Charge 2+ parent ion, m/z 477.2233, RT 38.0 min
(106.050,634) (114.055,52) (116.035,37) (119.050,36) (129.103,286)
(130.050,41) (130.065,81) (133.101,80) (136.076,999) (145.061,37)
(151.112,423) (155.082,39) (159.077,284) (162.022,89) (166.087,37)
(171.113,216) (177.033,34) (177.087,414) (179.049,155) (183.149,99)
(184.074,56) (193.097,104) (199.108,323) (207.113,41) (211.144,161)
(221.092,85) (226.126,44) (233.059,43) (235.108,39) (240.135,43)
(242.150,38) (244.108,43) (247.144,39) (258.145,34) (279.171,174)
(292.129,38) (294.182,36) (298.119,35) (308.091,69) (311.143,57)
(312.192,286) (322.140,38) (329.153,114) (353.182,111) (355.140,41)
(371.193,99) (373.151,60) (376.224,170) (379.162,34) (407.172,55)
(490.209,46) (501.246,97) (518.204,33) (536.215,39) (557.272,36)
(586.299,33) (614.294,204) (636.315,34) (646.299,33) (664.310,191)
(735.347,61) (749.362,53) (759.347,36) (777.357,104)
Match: [Acetyl]-AKEWGYAS, probability 99%
PTMs: acetylation on the N-terminus
Formula: C44H60N10O14
Calculated mass: 952.4290 Da
Explained intensity: 51%
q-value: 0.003
Species: Mus musculus
Measured neutral mass: 952.432 Da
Residues whose order the peaks leave open: none
Interpreted peaks: 106.05 = y1+ | 177.09 = y2+ | 114.06 = b1+ | 242.15 = b2+ | 371.19 = b3+ | 557.27 = b4+ | 614.29 = b5+ | 777.36 = b6+ | 159.08 = y2-H2O+ | 322.14 = y3-H2O+ | 379.16 = y4-H2O+ | 353.18 = b3-H2O+ | 759.35 = b6-H2O+ | 586.30 = a5+ | 749.36 = a6+ | 193.10 = int. GY-CO | 207.11 = int. YA-CO | 221.09 = int. GY | 235.11 = int. YA | 240.14 = int. KE-H2O | 244.11 = int. WG | 258.15 = int. KE | 292.13 = int. GYA | 355.14 = int. EWG-H2O | 373.15 = int. EWG | 407.17 = int. WGY | 501.25 = int. KEWG | 536.22 = int. EWGY | 136.08 = imm(Y)

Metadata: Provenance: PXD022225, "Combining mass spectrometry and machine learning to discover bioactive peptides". Source species: Mus musculus. Conditions of this sample: material: liver; strain: C57BL/KS; genotype: Lepr db/+; health: lean control; time: age 15 weeks. Digestion enzyme: none used. Spectra were acquired by HCD fragmentation.